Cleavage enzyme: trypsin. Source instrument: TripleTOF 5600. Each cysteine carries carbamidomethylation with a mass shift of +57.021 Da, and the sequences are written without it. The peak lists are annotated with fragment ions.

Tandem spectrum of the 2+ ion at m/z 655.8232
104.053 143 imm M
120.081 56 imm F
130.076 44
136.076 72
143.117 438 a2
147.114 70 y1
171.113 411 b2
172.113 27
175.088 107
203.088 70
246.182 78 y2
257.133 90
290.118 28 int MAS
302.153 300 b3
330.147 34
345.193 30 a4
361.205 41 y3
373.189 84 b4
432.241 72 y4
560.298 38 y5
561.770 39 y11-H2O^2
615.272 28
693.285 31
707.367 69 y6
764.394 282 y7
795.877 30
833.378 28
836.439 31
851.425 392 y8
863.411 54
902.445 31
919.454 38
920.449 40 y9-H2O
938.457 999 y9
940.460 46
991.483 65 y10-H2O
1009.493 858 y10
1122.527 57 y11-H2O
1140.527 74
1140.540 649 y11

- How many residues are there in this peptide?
  A total of 13 residues.

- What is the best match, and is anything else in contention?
  AVMASSGFQADVK
Certainty: confident
Other candidates: n/a

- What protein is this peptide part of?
  Proteasome subunit beta (E5676_scaffold434G003970, A0A5D3D235), residues 56 to 68.

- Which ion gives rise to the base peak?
  The ion y9 accounts for m/z 938.457: the last 9 residues (SSGFQADVK), charge 1+.

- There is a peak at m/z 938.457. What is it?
  The signal at m/z 938.457 is annotated y9: the last 9 residues (SSGFQADVK), charge 1+.